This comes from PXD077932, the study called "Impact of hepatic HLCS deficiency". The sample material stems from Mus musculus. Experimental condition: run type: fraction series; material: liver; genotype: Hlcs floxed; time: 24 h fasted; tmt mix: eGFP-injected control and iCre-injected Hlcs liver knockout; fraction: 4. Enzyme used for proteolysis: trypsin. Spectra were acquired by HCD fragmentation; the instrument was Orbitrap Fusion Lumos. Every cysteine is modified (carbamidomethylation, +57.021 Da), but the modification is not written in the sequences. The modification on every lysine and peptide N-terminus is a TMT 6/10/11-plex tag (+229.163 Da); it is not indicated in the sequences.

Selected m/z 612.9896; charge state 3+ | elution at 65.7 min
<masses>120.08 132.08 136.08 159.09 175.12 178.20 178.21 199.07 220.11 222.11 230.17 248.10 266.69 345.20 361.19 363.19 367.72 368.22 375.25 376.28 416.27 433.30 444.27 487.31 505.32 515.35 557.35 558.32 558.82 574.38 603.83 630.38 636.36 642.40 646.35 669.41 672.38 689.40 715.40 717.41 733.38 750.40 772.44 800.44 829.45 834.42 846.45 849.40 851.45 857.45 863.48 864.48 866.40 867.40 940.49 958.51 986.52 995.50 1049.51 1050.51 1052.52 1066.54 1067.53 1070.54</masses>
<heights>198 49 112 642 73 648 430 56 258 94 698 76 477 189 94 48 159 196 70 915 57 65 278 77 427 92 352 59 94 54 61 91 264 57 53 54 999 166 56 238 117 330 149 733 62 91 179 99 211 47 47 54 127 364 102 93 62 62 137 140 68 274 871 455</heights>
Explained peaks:
376.28  y1
505.32  y2
636.36  y3
750.40  y4
851.45  y5
345.20  b1
444.27  b2
557.35  b3
672.38  b4
800.44  b5
986.52  b6
487.31  y2-H2O
733.38  y4-NH3
834.42  y5-NH3
1070.54  b7-NH3
416.27  a2
772.44  a5
159.09  Imm-W
230.17  tag ion
Candidate: DVLDQWTNMEK
Estimated confidence: near certain
Mods: only the fixed ones; Theoretical neutral mass: 1835.9493 Da; Precursor mass error: -1.3 ppm; Intensity explained: 50%; Species: Mus musculus